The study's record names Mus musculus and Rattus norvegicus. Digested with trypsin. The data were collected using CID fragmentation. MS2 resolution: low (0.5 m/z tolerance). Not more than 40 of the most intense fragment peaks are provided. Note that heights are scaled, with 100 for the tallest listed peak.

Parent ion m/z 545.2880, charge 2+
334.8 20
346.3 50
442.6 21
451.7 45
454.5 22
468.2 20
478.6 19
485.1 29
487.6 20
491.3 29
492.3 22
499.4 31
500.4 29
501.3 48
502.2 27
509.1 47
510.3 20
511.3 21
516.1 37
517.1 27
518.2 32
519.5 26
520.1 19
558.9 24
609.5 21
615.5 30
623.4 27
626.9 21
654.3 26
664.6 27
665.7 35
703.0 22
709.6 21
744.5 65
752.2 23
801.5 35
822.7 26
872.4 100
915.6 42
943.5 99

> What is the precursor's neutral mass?
The expression (m/z − 1.00728) × 2 evaluates to 1088.561 Da.

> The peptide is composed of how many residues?
Its length is 10 residues.

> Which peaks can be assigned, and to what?
y4: 346.3
y7: 709.6
y8: 822.7
b4: 468.2
b5: 615.5
b6: 744.5
b7: 801.5
b8: 872.4
b9: 943.5

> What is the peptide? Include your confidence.
[Gln->pyro-Glu]-QRLSFEGAAK [99%]

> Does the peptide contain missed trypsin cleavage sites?
Missed cleavage count: 1; located after R2.

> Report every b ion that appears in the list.
b4, b5, b6, b7, b8 and b9.

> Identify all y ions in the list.
y4, y7 and y8.